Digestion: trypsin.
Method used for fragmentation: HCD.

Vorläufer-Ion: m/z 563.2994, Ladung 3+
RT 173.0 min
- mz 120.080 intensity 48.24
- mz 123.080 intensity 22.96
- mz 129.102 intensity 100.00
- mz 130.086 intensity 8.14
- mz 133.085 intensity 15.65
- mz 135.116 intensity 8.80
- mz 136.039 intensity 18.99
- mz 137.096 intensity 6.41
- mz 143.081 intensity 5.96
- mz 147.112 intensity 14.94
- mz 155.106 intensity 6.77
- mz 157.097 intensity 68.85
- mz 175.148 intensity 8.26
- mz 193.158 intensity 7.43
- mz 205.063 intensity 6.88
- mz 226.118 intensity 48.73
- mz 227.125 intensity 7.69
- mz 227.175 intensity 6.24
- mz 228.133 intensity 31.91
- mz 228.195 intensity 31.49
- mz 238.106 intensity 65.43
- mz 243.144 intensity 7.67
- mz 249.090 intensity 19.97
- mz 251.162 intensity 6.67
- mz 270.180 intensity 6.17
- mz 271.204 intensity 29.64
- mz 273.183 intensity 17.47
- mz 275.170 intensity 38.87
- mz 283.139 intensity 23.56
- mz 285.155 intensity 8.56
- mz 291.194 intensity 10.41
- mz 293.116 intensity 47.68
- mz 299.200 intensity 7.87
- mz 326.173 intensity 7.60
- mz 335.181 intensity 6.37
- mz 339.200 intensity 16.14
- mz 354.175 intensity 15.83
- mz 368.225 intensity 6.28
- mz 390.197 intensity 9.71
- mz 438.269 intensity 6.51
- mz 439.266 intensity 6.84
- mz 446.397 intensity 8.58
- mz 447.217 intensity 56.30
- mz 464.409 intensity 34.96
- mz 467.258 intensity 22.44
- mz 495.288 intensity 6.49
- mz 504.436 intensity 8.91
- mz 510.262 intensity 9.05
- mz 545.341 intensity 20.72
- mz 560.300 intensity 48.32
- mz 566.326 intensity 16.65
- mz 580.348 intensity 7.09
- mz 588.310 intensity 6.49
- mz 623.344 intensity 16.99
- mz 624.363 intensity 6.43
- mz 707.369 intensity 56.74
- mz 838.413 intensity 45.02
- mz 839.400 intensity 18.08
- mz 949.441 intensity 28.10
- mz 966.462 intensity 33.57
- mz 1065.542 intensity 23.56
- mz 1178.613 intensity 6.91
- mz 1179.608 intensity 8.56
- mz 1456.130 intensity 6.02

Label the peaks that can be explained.
147.112 (y1), 275.170 (y3), 390.197 (y4), 447.217 (y5), 560.300 (y6), 707.369 (y7), 838.413 (y8), 966.462 (y9), 1065.542 (y10), 1178.613 (y11), 157.097 (b1), 228.133 (b2), 285.155 (b3), 510.262 (b5), 623.344 (b6), 130.086 (y1-17), 949.441 (y9-17), 129.102 (a1), 226.118 (int. PQ), 283.139 (int. GPQ), 339.200 (int. PQL), 354.175 (int. AGPQ), 438.269 (int. PQLV), 566.326 (int. PQLVQ), 120.080 (imm. F), 1179.608 (y11 13C)

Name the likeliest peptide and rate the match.
[Carbamyl]-LAGPQLVQMFIGDGAK (high)

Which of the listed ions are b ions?
b1, b2, b3, b5 and b6.

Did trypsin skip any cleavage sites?
Zero.

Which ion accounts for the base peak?
The ion a1 gives the peak at m/z 129.102; it corresponds to the first residue (L), charge 1+, minus CO.

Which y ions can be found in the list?
y1, y3, y4, y5, y6, y7, y8, y9, y10 and y11.